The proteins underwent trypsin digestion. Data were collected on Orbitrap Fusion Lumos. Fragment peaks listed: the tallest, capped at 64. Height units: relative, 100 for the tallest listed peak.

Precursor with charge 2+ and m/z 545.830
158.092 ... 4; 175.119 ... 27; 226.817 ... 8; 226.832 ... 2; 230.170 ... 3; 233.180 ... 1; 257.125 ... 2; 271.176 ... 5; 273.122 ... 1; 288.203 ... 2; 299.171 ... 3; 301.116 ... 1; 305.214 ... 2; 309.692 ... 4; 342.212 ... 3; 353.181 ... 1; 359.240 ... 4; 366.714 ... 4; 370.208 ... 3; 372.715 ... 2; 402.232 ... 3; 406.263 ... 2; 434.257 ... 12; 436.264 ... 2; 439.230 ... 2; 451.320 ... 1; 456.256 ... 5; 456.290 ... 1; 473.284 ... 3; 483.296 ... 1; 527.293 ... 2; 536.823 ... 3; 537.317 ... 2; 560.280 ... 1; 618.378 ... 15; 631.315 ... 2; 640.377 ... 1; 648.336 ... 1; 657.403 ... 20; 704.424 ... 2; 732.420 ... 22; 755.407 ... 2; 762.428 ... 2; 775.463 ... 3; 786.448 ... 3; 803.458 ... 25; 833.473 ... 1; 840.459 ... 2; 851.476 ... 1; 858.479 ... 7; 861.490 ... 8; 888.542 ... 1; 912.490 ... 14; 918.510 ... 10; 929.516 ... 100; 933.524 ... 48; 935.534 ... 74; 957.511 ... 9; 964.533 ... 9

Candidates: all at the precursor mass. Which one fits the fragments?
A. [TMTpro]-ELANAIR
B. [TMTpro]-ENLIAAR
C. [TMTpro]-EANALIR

Chosen: A ([TMTpro]-ELANAIR).

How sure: 95%
Fragment matches:
y1 +R 175.119
y2 +I 288.203
y3 +A 359.240
y4 +N 473.284
y6 +LA 657.403
b1 +[TMTpro]-E 434.257
b3 +LA 618.378
b4 +N 732.420
b5 +A 803.458
y1-NH3 158.092
y2-NH3 271.176
y3-NH3 342.212
y4-NH3 456.256
y5-NH3 527.293
y6-NH3 640.377
a1 406.263
a4 704.424
a5 775.463
p-H2O(2+) 536.823
p-NH3(2+) 537.317
internal-ANA 257.125
internal-LAN 299.171
internal-LANA 370.208
tag ion 305.214